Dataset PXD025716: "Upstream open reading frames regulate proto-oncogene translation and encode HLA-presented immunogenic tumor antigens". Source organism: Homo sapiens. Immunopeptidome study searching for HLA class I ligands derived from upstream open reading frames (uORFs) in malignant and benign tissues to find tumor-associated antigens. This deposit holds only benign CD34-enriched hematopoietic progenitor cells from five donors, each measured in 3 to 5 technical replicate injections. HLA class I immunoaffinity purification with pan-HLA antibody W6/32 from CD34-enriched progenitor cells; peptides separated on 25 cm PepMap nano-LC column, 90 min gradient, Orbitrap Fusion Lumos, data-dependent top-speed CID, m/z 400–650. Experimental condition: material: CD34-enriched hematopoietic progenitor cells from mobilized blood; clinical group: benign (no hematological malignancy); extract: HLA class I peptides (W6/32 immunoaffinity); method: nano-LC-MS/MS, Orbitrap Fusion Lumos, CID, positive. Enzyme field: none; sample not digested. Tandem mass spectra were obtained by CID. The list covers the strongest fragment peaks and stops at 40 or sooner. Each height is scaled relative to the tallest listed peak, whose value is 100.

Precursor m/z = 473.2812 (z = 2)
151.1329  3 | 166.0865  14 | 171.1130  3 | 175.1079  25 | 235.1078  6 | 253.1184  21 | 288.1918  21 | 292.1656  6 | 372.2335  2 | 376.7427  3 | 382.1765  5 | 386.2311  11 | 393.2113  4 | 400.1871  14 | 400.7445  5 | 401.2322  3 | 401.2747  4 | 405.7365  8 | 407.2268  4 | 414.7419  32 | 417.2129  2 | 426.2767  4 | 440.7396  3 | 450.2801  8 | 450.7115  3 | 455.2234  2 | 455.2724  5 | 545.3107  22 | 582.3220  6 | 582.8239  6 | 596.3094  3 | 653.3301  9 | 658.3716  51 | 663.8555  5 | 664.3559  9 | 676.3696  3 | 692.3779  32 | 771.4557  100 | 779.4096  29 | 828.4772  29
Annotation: 175.1079 = y2 +GV, 288.1918 = y3 +L, 401.2747 = y4 +I, 676.3696 = y7 +MGS, 401.2322 = b3 +RLM, 658.3716 = b6 +GSI, 771.4557 = b7 +L, 386.2311 = b7++, 828.4772 = b8 +G, 414.7419 = b8++, 405.7365 = b8-H2O++, 171.1130 = int LG
Suggested sequence: RLMGSILGV
Reliability: 99%
Also possible: none
Elemental formula: C41H76N12O11S; Error: +0.1 ppm; Share of listed intensity explained: 55%; Backbone bonds with an ion: 6 of 8; Taxon: Homo sapiens
Probably co-isolated: KYGPVFSF (2+), giving 166.0865 = y1, 253.1184 = y2, 292.1656 = b2, 400.1871 = y3, 545.3107 = b5, 596.3094 = y5, 653.3301 = y6, 692.3779 = b6, 779.4096 = b7